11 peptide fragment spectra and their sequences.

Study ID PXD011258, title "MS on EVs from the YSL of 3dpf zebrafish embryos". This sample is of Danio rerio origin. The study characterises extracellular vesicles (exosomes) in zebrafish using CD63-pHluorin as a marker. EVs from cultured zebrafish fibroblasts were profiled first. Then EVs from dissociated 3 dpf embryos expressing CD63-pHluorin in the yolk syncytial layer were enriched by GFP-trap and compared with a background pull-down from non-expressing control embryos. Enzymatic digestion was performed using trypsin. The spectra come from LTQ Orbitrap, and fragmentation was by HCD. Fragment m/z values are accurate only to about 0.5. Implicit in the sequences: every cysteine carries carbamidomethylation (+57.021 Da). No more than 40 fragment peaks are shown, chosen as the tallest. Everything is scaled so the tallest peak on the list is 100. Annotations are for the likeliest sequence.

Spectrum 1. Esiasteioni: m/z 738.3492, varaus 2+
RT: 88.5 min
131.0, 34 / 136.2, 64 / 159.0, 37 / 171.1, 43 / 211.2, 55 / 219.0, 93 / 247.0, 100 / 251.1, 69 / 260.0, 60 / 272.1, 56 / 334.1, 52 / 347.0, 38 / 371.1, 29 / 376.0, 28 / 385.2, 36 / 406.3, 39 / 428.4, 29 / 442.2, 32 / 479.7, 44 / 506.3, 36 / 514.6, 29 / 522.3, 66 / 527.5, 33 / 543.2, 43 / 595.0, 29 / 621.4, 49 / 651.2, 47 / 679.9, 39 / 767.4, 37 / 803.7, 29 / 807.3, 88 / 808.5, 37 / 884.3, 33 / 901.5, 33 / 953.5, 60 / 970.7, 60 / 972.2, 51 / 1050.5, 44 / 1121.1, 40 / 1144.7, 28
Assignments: 272.1 = y2 +PR | 385.2 = y3 +L | 522.3 = y4 +H | 621.4 = y5 +V | 807.3 = y6 +W | 970.7 = y7 +Y | 247.0 = b2 +DM | 506.3 = b4 +MQ | 219.0 = a2 | 651.2 = b5-H2O or b10 2+ | 136.2 = imm Y | 159.0 = imm W | 808.5 = y6 iso1
Ranked matches:
* DMMQYWVHLPR | 99%
Theoretical neutral mass: 1474.6850 Da; Cleavages seen: 7 of 10

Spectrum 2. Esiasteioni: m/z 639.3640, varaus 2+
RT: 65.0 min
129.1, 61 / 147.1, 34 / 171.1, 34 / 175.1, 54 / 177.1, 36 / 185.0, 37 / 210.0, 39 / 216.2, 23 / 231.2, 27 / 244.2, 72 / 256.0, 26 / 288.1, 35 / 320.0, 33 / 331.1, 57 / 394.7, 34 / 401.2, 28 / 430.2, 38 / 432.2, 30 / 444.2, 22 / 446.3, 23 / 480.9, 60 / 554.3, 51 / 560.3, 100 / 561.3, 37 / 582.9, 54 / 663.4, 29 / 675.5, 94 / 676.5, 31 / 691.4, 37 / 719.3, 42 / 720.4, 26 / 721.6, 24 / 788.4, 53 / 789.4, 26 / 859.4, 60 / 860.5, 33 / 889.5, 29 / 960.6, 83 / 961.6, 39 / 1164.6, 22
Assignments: 175.1 = y1 +R | 288.1 = y2 +L | 432.2 = y4 +GS | 560.3 = y5 +K | 675.5 = y6 +D | 788.4 = y7 +L | 394.7 = y7 2+ | 859.4 = y8 +A | 430.2 = y8 2+ | 960.6 = y9 +T | 480.9 = y9 2+ | 554.3 = y10 2+ +F | 1164.6 = y11 +G | 582.9 = y11 2+ | 171.1 = b2 +LG | 401.2 = b4-H2O | 561.3 = y5 iso1 | 676.5 = y6 iso1 | 789.4 = y7 iso1 | 860.5 = y8 iso1 | 961.6 = y9 iso1
Ranked matches:
* LGFTALDKGSLR | 99%
Theoretical neutral mass: 1276.7139 Da; Cleavages seen: 10 of 11

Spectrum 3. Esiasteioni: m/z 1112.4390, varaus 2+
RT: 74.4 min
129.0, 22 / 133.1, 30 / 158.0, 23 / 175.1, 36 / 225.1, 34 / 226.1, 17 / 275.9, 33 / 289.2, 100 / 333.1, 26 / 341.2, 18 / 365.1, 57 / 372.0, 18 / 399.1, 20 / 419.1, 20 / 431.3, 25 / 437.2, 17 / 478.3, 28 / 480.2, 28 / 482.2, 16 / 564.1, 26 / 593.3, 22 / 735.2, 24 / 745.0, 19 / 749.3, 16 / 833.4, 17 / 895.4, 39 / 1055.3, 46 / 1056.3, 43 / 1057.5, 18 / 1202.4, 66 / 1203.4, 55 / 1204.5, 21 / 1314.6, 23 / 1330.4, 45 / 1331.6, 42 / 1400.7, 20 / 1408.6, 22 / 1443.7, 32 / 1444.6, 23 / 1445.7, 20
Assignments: 175.1 = y1 +R | 289.2 = y2 +N | 564.1 = y4 +CD | 735.2 = y6 +GN | 895.4 = y7 +C | 1055.3 = y8 +C | 1202.4 = y9 +F | 1330.4 = y10 +Q | 1443.7 = y11 +L | 158.0 = y1-NH3 | 399.1 = b4-H2O | 1203.4 = y9 iso1 | 1331.6 = y10 iso1 | 1444.6 = y11 iso1
Ranked matches:
* TSIDCGFLQFCCGNCDNR | 99%
Theoretical neutral mass: 2222.8602 Da; Cleavages seen: 9 of 17

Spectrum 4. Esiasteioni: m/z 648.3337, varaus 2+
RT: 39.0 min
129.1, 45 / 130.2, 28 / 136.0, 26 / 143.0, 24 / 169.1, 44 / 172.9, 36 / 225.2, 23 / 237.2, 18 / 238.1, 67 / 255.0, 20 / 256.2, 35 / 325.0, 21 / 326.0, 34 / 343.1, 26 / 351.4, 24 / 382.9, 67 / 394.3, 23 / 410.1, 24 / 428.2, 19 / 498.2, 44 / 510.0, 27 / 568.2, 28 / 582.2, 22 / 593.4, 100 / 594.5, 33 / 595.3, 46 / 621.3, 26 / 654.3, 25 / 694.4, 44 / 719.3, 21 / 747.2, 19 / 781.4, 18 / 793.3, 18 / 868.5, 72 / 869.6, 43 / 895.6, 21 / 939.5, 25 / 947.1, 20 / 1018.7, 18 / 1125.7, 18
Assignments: 382.9 = y3 +HVK | 593.4 = y5 +PI | 694.4 = y6 +T | 781.4 = y7 +S | 868.5 = y8 +S | 939.5 = y9 +A | 172.9 = b2 +GD | 428.2 = b5 +SPA | 129.1 = y1-H2O | 510.0 = y10-H2O 2+ | 410.1 = b5-H2O | 594.5 = y5 iso1 | 869.6 = y8 iso1
Ranked matches:
* GDSPASSTPIHVK | 98%
Theoretical neutral mass: 1294.6517 Da; Cleavages seen: 7 of 12

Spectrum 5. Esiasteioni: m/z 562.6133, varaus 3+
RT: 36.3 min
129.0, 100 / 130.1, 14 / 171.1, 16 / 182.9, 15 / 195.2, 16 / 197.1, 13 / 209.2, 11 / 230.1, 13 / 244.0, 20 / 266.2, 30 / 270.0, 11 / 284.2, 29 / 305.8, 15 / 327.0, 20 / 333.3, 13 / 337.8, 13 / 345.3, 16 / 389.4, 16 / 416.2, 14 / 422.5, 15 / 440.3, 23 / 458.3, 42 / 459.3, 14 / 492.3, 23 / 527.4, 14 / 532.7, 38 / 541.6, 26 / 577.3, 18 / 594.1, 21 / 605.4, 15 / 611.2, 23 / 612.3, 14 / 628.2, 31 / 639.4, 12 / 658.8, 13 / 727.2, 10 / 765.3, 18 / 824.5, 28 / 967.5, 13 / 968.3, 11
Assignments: 284.2 = y2 +HK | 611.2 = y5 +NNV | 541.6 = y10 2+ | 345.3 = b3 +TDK | 458.3 = b4 +I | 230.1 = b4 2+ | 605.4 = b5 +F | 129.0 = y1-H2O | 266.2 = y2-H2O | 967.5 = y9-NH3 | 440.3 = b4-H2O | 577.3 = a5 | 532.7 = y10-H2O 2+ or y10-NH3 2+ | 459.3 = b4 iso1
Ranked matches:
* TDKIFPGNSDNNVHK | 90%
Theoretical neutral mass: 1684.8169 Da; Cleavages seen: 5 of 14

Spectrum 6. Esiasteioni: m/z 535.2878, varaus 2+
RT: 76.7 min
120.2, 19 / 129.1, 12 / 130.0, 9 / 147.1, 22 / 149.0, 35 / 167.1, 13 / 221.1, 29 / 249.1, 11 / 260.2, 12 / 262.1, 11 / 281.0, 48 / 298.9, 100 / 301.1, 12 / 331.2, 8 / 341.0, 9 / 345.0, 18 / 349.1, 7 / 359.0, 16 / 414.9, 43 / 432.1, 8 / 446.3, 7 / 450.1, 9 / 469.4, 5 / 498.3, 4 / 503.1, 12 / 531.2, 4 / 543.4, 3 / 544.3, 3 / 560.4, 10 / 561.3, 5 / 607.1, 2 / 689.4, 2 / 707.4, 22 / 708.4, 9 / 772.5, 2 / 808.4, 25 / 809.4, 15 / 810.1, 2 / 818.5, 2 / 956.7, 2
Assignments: 147.1 = y1 +K | 260.2 = y2 +I | 446.3 = y4 +SV | 560.4 = y5 +N | 281.0 = y5 2+ | 707.4 = y6 +F | 808.4 = y7 +T | 262.1 = b3 +GGF | 129.1 = y1-H2O | 543.4 = y5-NH3 | 689.4 = y6-H2O | 469.4 = y8-H2O 2+ | 120.2 = imm F | 708.4 = y6 iso1 | 809.4 = y7 iso1
Ranked matches:
* GGFTFNSVIK | 99%
Theoretical neutral mass: 1068.5604 Da; Cleavages seen: 6 of 9

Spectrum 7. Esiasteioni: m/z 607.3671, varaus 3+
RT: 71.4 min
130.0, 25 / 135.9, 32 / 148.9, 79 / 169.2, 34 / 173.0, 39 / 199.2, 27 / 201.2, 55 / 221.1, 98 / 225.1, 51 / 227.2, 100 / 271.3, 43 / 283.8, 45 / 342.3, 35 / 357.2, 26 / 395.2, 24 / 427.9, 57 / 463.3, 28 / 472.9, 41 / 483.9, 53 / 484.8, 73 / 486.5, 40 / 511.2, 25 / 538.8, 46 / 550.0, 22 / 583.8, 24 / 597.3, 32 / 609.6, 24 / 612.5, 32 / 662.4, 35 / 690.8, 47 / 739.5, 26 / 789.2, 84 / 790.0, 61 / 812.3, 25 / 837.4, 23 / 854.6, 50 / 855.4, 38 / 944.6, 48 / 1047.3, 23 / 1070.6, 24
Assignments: 271.3 = y4 2+ | 483.9 = y8 2+ | 690.8 = y12 2+ | 789.2 = y14 2+ +PV | 739.5 = b7 | 854.6 = b8 +D | 427.9 = b8 2+ | 463.3 = b9 2+ +A | 583.8 = b11 2+ +QL | 837.4 = b8-NH3 | 511.2 = b14-H2O 3+ or a5
Ranked matches:
* SRPVVTVDAQLILRPR | 99%
Theoretical neutral mass: 1819.0792 Da; Cleavages seen: 7 of 15

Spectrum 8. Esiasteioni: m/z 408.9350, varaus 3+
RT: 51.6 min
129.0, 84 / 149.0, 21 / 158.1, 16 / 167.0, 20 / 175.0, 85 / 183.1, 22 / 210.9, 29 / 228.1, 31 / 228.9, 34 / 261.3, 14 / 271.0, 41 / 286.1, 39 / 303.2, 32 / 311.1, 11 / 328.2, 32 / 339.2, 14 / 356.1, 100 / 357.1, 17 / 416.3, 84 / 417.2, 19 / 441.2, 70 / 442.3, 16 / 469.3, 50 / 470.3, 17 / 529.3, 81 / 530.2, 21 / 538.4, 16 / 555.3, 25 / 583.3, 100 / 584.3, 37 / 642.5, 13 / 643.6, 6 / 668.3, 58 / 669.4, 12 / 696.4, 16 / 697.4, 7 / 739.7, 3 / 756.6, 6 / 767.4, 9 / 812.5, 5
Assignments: 175.0 = y1 +R | 303.2 = y2 +K | 416.3 = y3 +L | 529.3 = y4 +I | 642.5 = y5 +I | 756.6 = y6 +N | 228.1 = b2 +RA | 356.1 = b3 +Q | 469.3 = b4 +L | 583.3 = b5 +N | 696.4 = b6 +I | 158.1 = y1-NH3 | 286.1 = y2-NH3 | 339.2 = b3-NH3 | 129.0 = a1 | 328.2 = a3 | 357.1 = b3 iso1 | 417.2 = y3 iso1 | 470.3 = b4 iso1 | 530.2 = y4 iso1 | 584.3 = b5 iso1 | 643.6 = y5 iso1 | 697.4 = b6 iso1
Ranked matches:
* RAQLNIILKR | 99%
Theoretical neutral mass: 1223.7826 Da; Cleavages seen: 8 of 9

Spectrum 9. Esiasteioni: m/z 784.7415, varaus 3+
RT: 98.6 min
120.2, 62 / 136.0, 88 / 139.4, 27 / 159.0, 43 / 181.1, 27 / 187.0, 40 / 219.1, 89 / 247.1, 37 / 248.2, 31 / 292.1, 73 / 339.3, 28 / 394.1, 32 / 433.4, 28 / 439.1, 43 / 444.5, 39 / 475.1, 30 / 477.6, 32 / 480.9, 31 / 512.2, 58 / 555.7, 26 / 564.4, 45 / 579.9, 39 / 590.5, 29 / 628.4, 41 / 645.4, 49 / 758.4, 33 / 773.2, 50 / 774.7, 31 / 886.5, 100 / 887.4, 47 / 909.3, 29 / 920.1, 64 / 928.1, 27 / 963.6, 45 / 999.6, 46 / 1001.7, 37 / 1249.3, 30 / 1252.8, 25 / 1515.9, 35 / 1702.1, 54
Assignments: 475.1 = y3 +HYR | 645.4 = y5 +GI | 773.2 = y6 +Q | 886.5 = y7 +I | 999.6 = y8 +L | 564.4 = y9 2+ +K | 1515.9 = y12 +SWD | 758.4 = y12 2+ | 1702.1 = y14 +GE | 247.1 = b2 +VF | 555.7 = b9 2+ | 219.1 = a2 | 120.2 = imm F | 136.0 = imm Y | 159.0 = imm W | 887.4 = y7 iso1
Ranked matches:
* VFYQIGESWDKLIQGIHYR | 99%
Theoretical neutral mass: 2351.2063 Da; Cleavages seen: 10 of 18

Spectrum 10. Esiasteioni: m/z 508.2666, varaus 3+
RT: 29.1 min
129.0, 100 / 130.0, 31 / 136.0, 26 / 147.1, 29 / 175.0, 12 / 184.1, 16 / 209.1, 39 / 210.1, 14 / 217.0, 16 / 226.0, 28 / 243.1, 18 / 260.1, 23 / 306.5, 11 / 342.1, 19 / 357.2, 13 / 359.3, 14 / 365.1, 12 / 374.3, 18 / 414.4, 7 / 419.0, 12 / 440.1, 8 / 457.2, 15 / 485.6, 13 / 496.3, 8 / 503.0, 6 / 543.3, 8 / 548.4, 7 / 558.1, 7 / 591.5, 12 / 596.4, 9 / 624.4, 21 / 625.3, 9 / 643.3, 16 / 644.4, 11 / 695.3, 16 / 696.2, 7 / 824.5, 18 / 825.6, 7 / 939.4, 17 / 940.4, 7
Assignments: 147.1 = y1 +K | 260.1 = y2 +L | 374.3 = y3 +N | 624.4 = y5 +SY | 695.3 = y6 +A | 824.5 = y7 +E | 939.4 = y8 +D | 591.5 = y10 2+ +NK | 243.1 = b2 +NK | 342.1 = b3 +V | 129.0 = y1-H2O | 357.2 = y3-NH3 | 226.0 = b2-NH3 | 136.0 = imm Y | 625.3 = y5 iso1 | 696.2 = y6 iso1 | 825.6 = y7 iso1 | 940.4 = y8 iso1
Ranked matches:
* NKVNKDEASYNLK | 99%
Theoretical neutral mass: 1521.7787 Da; Cleavages seen: 9 of 12

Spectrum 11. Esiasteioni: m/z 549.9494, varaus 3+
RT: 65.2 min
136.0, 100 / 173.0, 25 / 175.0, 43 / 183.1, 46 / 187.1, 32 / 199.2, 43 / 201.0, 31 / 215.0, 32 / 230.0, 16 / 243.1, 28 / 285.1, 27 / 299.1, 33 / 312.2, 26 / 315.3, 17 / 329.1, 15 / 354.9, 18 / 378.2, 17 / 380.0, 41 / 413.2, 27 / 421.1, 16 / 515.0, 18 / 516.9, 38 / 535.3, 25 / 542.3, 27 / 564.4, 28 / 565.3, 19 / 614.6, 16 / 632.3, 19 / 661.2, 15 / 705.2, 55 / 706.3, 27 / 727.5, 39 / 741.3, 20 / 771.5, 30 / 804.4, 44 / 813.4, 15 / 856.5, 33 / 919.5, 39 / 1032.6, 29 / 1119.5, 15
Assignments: 175.0 = y1 +R | 312.2 = y2 +H | 413.2 = y3 +T | 542.3 = y4 +E | 705.2 = y5 +Y | 804.4 = y6 +V | 919.5 = y7 +D | 1032.6 = y8 +L | 516.9 = y8 2+ | 1119.5 = y9 +S | 201.0 = b2 +LS | 315.3 = b3 +N | 183.1 = b2-H2O | 136.0 = imm Y | 706.3 = y5 iso1
Ranked matches:
* LSNTLSLDVYETHR | 99%
Theoretical neutral mass: 1646.8264 Da; Cleavages seen: 11 of 13